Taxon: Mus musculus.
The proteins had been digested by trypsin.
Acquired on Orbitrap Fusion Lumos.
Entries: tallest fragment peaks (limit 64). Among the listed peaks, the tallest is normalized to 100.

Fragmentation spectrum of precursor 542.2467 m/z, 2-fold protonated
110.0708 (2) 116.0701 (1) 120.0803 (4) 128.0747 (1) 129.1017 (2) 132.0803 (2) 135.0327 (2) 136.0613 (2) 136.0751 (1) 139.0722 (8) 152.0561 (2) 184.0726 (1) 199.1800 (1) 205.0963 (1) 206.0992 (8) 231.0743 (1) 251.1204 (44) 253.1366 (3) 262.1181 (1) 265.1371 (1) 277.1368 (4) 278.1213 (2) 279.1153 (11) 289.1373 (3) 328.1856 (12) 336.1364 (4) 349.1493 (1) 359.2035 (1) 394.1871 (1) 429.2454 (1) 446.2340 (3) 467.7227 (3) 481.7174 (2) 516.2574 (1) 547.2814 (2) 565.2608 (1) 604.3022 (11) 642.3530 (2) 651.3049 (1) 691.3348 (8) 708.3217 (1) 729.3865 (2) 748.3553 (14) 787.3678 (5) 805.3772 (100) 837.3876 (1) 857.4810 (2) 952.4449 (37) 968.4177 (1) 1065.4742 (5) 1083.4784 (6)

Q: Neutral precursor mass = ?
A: The m/z less the proton mass (1.00728), all multiplied by 2, is 1082.479 Da.

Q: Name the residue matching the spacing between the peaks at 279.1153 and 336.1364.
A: They sit 57.0211 apart, and that matches glycine (G) (residue mass 57.0215).

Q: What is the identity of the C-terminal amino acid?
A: Proline (P).

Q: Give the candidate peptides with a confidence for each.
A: MFGGSGTSSRP
How sure: 99%

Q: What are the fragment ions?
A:
116.0701 → y1+
120.0803 → immonium F
205.0963 → int(FG)
251.1204 → a2+
262.1181 → int(FGG)
265.1371 → y5-H2O++
279.1153 → b2+
336.1364 → b3+
349.1493 → int(FGGS)
359.2035 → y3+
394.1871 → y9-H2O++
446.2340 → y4+
467.7227 → y10-H2O++
547.2814 → y5+
604.3022 → y6+
691.3348 → y7+
748.3553 → y8+
787.3678 → y9-H2O+
805.3772 → y9+
952.4449 → y10+
968.4177 → b10+
1083.4784 → precursor+

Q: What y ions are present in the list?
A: y1, y3, y4, y5, y6, y7, y8, y9 and y10.

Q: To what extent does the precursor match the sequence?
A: Since the calculated m/z is 542.2480, the error works out to -2.4 ppm.

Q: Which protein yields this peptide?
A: Vimentin (Vim, P20152), residues 14 to 24.